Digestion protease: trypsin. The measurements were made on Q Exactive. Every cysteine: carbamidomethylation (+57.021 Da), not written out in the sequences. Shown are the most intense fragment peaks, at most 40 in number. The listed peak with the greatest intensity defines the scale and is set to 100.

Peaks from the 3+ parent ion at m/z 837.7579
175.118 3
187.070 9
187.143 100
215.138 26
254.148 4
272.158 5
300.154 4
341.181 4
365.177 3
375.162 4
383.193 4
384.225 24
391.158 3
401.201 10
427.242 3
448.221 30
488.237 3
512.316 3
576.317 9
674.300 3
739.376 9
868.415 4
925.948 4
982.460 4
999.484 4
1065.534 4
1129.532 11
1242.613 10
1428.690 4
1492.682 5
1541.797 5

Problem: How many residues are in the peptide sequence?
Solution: Its length is 22 residues.

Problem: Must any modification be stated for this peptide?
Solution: Yes. Reportable: oxidation on M21.

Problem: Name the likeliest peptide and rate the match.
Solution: TIEGIFSGTLSYLFNEYKPGM[Oxidation]K
How sure: 98%

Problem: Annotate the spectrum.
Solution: 187.070 = int(EG) | 187.143 = a2 | 215.138 = b2 | 254.148 = int(GTL-18) | 272.158 = int(GTL) | 300.154 = int(IEG) | 383.193 = b4-18 | 384.225 = y4-64 | 391.158 = int(FNE) | 401.201 = b4 | 448.221 = y4 | 512.316 = y5-64 | 576.317 = y5 | 739.376 = y6 | 868.415 = y7 | 925.948 = y16(2+) | 982.460 = y8 | 999.484 = y17(2+) | 1065.534 = y9-64 | 1129.532 = y9 | 1242.613 = y10 | 1541.797 = y13-64